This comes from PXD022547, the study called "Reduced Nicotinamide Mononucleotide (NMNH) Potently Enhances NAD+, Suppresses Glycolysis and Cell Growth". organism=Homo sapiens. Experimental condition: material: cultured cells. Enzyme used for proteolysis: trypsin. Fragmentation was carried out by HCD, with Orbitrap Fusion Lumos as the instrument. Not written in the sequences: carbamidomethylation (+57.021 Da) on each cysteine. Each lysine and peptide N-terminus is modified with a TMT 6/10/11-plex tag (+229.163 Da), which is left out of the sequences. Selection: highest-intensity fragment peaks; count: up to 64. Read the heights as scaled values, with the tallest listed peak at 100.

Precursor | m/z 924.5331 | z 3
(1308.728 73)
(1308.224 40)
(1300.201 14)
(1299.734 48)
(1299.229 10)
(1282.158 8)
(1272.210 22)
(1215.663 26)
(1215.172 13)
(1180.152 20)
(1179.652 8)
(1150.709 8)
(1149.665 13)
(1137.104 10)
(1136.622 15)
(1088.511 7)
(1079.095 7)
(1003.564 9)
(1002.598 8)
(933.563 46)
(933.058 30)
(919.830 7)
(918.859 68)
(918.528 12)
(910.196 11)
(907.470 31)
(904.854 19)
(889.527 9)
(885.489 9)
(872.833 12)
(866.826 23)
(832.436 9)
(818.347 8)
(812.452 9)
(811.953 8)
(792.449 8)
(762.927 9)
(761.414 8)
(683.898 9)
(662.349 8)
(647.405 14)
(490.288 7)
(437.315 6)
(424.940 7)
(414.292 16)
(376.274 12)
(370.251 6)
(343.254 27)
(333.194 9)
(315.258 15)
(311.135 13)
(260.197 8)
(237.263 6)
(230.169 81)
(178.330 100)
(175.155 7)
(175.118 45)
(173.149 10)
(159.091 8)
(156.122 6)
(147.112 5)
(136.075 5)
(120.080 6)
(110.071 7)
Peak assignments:
175.118 y1
647.405 y3
889.527 y5
1002.598 y6
1149.665 y7
933.058 y12(2+)
1179.652 y17(2+)
1215.172 y18(2+)
343.254 b1
414.292 b2
792.449 b6
907.470 b7
811.953 b12(2+)
885.489 b13(2+)
1299.229 b18(2+)
315.258 a1
918.528 p-H2O(3+)
918.859 p-NH3(3+)
120.080 F immonium
230.169 cleaved tag
812.452 b12(2+) isotope
933.563 y12(2+) isotope
1180.152 y17(2+) isotope
1215.663 y18(2+) isotope
What it could be:
1. LASGSFDKTASVFLLEKDR [very strong, 99%]
Modifications: only the fixed ones; Elemental formula: C117[13C]12H210N27[15N]3O36; Calculated mass: 2770.5838 Da; Precursor error: -2.3 ppm; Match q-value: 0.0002; Species: Homo sapiens